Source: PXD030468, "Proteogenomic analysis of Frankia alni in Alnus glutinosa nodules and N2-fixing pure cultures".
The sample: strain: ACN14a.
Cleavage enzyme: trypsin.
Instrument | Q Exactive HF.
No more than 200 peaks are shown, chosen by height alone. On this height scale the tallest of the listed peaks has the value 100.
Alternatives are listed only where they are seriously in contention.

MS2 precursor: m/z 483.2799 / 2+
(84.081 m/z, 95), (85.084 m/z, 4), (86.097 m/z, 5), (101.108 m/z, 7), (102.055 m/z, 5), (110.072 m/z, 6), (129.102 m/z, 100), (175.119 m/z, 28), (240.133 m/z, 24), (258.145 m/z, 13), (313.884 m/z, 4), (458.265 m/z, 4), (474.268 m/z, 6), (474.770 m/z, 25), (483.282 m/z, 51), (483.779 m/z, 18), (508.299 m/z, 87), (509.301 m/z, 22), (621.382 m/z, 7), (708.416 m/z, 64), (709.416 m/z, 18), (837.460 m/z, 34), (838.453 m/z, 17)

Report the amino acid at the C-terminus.
Arginine [R].

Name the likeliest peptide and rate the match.
KESIPVHR (99%)

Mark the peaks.
y1 175.119, y4 508.299, y5 621.382, y6 708.416, y7 837.460, b2 258.145, b4 458.265, b2-H2O 240.133, a1 101.108, prec-NH3²⁺ 474.770, prec²⁺ 483.282, Imm-K-NH3 84.081, Imm-L/I 86.097, Imm-E 102.055, Imm-H 110.072, Imm-K-NH3 13C 85.084, y4 13C 509.301, y6 13C 709.416